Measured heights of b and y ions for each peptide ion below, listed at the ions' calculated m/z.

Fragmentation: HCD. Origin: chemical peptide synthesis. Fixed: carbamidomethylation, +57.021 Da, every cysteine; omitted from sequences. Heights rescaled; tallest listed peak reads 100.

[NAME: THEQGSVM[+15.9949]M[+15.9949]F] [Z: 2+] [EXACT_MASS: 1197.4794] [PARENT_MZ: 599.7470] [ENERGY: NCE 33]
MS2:
(166.086 13) (y1+)
(239.114 82) (b2+)
(313.122 81) (y2+)
(320.638 3) (b6++)
(368.156 41) (b3+)
(370.172 12) (b7++)
(443.690 33) (b8++)
(460.157 36) (y3+)
(496.215 27) (b4+)
(553.237 23) (b5+)
(559.225 6) (y4+)
(640.269 38) (b6+)
(739.337 100) (b7+)
(886.372 77) (b8+)
(1033.408 7) (b9+)

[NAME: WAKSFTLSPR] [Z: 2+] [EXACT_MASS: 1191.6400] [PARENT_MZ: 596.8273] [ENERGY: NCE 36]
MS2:
(175.119 17) (y1+)
(258.124 7) (b2+)
(272.172 6) (y2+)
(359.204 8) (y3+)
(468.269 15) (y8++)
(472.288 9) (y4+)
(503.788 1) (y9++)
(573.336 21) (y5+)
(720.404 35) (y6+)
(807.436 100) (y7+)
(935.531 34) (y8+)
(1006.568 22) (y9+)

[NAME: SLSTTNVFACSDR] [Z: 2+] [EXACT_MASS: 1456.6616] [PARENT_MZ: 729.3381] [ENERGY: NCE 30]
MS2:
(175.119 9) (y1+)
(201.123 30) (b2+)
(288.155 7) (b3+)
(290.146 2) (y2+)
(377.178 9) (y3+)
(389.203 1) (b4+)
(490.251 1) (b5+)
(535.240 2) (y9++)
(537.209 18) (y4+)
(585.764 1) (y10++)
(604.294 2) (b6+)
(608.246 36) (y5+)
(629.280 1) (y11++)
(703.362 6) (b7+)
(755.314 100) (y6+)
(854.383 25) (y7+)
(968.425 39) (y8+)
(1069.473 29) (y9+)
(1170.521 16) (y10+)
(1257.553 30) (y11+)

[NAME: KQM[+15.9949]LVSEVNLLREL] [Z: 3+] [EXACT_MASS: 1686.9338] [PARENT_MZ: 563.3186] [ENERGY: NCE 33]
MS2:
(132.102 14) (y1+)
(202.602 2) (b3++)
(257.161 3) (b2+)
(259.144 1) (b4++)
(265.668 1) (y4++)
(308.678 7) (b5++)
(322.211 4) (y5++)
(352.194 8) (b6++)
(379.232 1) (y6++)
(404.196 12) (b3+)
(416.715 4) (b7++)
(417.246 38) (y3+)
(428.766 1) (y7++)
(466.250 2) (b8++)
(517.280 31) (b4+)
(523.271 1) (b9++)
(530.330 100) (y4+)
(579.813 4) (b10++)
(616.349 34) (b5+)
(643.414 44) (y5+)
(703.381 11) (b6+)
(714.406 3) (b12++)
(757.457 92) (y6+)
(778.927 3) (b13++)
(832.423 45) (b7+)
(856.525 12) (y7+)
(931.492 9) (b8+)
(985.568 2) (y8+)
(1045.535 9) (b9+)
(1072.600 5) (y9+)
(1158.619 1) (b10+)

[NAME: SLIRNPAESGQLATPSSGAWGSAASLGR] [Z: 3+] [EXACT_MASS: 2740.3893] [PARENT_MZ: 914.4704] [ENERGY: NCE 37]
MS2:
(173.116 1) (y3++)
(175.119 13) (y1+)
(201.123 17) (b2+)
(232.140 8) (y2+)
(314.207 3) (b3+)
(345.224 6) (y3+)
(432.257 13) (y4+)
(441.246 9) (b8++)
(470.309 14) (b4+)
(484.762 7) (b9++)
(503.294 9) (y5+)
(513.272 3) (b10++)
(574.331 10) (y6+)
(577.302 9) (b11++)
(584.352 22) (b5+)
(633.844 10) (b12++)
(652.323 10) (y14++)
(661.363 15) (y7+)
(718.384 52) (y8+)
(752.441 22) (b7+)
(881.484 54) (b8+)
(904.464 38) (y9+)
(968.516 10) (b9+)
(975.501 11) (y10+)
(1025.537 17) (b10+)
(1032.522 22) (y11+)
(1119.554 19) (y12+)
(1153.596 46) (b11+)
(1206.586 22) (y13+)
(1266.680 9) (b12+)
(1303.639 100) (y14+)
(1337.717 8) (b13+)
(1404.687 14) (y15+)
(1438.765 10) (b14+)
(1475.724 12) (y16+)

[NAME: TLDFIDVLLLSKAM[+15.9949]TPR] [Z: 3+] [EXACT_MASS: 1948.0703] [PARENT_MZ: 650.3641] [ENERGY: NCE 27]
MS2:
(175.119 1) (y1+)
(215.139 19) (b2+)
(272.172 1) (y2+)
(330.166 11) (b3+)
(360.197 1) (y6++)
(403.713 1) (y7++)
(460.255 1) (y8++)
(477.234 3) (b4+)
(516.797 2) (y9++)
(520.255 1) (y4+)
(573.339 3) (y10++)
(591.292 4) (y5+)
(622.873 4) (y11++)
(680.387 16) (y12++)
(719.387 2) (y6+)
(736.929 17) (y13++)
(788.936 2) (b14++)
(804.414 1) (b7+)
(806.419 5) (y7+)
(810.463 18) (y14++)
(867.977 100) (y15++)
(919.503 3) (y8+)
(924.519 4) (y16++)
(1032.587 2) (y9+)
(1145.671 2) (y10+)

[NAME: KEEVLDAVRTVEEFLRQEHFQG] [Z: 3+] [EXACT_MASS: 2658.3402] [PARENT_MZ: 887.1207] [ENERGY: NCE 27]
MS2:
(204.098 9) (y2+)
(258.145 3) (b2+)
(351.166 11) (y3+)
(387.187 4) (b3+)
(486.256 5) (b4+)
(488.225 7) (y4+)
(571.314 3) (b10++)
(581.294 3) (y9++)
(599.340 3) (b5+)
(714.367 8) (b6+)
(823.425 3) (b14++)
(888.445 100) (y14++)
(973.498 12) (y16++)
(1031.011 5) (y17++)
(1086.568 7) (b18++)
(1087.553 13) (y18++)
(1137.087 6) (y19++)
(1201.609 12) (y20++)
(1228.632 8) (b20++)
(1266.130 12) (y21++)

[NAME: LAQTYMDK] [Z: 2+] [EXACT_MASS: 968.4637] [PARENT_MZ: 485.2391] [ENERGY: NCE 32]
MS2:
(147.113 64) (y1+)
(185.128 73) (b2+)
(262.140 75) (y2+)
(278.625 6) (y4++)
(313.187 9) (b3+)
(393.179 80) (y6++)
(393.180 80) (y3+)
(556.244 52) (y4+)
(657.291 78) (y5+)
(785.350 67) (y6+)
(856.387 100) (y7+)

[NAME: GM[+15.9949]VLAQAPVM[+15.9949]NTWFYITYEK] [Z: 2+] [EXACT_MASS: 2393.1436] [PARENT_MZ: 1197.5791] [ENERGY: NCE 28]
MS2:
(147.113 5) (y1+)
(205.064 37) (b2+)
(276.155 8) (y2+)
(304.133 91) (b3+)
(417.217 41) (b4+)
(439.219 23) (y3+)
(488.254 78) (b5+)
(540.266 54) (y4+)
(616.312 39) (b6+)
(653.350 21) (y5+)
(687.349 100) (b7+)
(816.414 34) (y6+)
(854.408 45) (y13++)
(889.927 31) (y14++)
(953.956 6) (y15++)
(963.482 29) (y7+)
(1046.016 10) (y17++)
(1149.562 16) (y8+)
(1364.652 11) (y10+)
(1707.809 77) (y13+)
(1778.846 18) (y14+)